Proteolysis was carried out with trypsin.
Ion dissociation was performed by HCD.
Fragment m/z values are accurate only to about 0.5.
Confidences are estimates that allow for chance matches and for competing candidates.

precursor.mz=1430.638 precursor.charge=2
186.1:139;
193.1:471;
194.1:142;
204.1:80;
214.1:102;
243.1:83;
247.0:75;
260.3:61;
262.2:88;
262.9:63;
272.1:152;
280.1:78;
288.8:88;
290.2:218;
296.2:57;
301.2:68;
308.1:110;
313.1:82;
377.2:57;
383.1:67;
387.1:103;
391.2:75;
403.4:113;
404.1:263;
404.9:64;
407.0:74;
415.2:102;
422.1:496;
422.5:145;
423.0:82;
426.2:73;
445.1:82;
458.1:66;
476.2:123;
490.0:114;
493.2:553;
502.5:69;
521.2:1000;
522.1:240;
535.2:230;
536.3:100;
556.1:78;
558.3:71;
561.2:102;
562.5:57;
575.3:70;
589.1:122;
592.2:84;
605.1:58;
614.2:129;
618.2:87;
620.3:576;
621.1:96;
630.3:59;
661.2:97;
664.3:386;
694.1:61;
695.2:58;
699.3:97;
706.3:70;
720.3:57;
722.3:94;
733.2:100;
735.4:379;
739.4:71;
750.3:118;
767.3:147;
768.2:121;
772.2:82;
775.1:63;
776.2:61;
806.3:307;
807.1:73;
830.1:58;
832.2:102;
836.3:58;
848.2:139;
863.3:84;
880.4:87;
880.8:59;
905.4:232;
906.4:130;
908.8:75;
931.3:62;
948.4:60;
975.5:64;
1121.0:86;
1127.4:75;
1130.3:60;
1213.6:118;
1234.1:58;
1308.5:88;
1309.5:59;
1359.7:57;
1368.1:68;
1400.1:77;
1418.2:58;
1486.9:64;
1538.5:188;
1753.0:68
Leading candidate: (cam)-YSNVVFLEVDVDDC(cam)QDVAAEC(cam)EVK
How sure: moderate, 75%
Precursor neutral mass: 2859.261 Da
What each peak is:
a1+	193.1
a2+	280.1
b2-H2O+	290.2
b2+	308.1
b3-H2O+	404.1
b3+	422.1
a4+	493.2
b4+	521.2
b4+ M+1	522.1
y4+	535.2
y4+ M+1	536.3
a5+	592.2
b5+	620.3
b5+ M+1	621.1
y5+	664.3
y6+	735.4
a6+	739.4
b6-NH3+	750.3
b6+	767.3
y7+	806.3
b7-NH3+	863.3
b7+	880.4
y8+	905.4
y8+ M+1	906.4
y19++	1121.0
y11+	1308.5
y11+ M+1	1309.5
y13+	1538.5